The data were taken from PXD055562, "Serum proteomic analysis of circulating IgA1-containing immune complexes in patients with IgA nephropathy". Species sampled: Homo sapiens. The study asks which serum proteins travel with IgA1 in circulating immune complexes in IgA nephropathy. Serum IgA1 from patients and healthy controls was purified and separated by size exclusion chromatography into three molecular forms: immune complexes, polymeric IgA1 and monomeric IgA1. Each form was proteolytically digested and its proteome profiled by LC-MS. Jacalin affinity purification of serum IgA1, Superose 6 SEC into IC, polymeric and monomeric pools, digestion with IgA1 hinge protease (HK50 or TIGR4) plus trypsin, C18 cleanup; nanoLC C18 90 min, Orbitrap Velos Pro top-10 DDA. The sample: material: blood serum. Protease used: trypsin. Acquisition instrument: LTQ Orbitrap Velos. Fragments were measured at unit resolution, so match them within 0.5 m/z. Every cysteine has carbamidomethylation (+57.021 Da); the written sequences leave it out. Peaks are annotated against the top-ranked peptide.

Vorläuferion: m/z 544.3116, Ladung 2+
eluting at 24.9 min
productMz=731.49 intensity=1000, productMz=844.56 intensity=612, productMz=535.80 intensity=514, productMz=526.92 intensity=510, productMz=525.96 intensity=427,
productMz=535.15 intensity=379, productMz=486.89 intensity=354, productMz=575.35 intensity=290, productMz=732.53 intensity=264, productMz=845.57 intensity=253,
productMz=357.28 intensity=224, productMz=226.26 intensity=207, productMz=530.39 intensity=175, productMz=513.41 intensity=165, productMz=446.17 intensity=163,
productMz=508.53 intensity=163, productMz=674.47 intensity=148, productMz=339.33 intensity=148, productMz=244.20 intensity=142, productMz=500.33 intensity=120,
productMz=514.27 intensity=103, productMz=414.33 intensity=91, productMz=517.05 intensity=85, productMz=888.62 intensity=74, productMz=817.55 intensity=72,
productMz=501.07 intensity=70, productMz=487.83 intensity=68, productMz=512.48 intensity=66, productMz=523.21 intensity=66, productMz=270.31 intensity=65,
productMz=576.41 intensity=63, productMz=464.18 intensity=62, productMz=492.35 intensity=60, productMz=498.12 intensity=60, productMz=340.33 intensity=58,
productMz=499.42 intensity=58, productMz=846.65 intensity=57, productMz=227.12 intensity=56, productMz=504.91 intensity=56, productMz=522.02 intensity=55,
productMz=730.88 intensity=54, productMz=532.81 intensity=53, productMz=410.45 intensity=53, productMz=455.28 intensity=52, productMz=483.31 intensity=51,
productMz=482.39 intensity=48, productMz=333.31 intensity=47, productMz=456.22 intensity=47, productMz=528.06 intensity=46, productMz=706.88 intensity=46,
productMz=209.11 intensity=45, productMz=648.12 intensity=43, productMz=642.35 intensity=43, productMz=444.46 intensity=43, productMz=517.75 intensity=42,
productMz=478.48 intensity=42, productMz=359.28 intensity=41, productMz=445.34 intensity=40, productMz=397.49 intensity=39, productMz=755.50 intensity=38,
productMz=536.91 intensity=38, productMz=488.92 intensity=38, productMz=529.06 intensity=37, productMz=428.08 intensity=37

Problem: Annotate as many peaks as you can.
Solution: y7 at 731.49 | y8 at 844.56 | prec-H2O++ at 535.80 | y9++ at 486.89 | y5 at 575.35 | y7 13C at 732.53 | y8 13C at 845.57 | b3 at 357.28 | b2-H2O at 226.26 | b5 at 513.41 | y6 at 674.47 | b3-H2O at 339.33 | b2 at 244.20 | b4 at 414.33 | y5 13C at 576.41 | y3 at 333.31 | b6 at 642.35 | b7 at 755.50

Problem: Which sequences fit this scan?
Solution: DKIGVELTGR - 0.90

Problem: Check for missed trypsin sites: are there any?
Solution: Uncut after K2; total 1.

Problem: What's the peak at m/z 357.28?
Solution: m/z 357.28, ion b3, the first 3 residues (DKI), charge 1+.

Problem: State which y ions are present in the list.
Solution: y3, y5, y6, y7, y8 and y9.

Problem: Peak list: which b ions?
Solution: b2, b3, b4, b5, b6 and b7.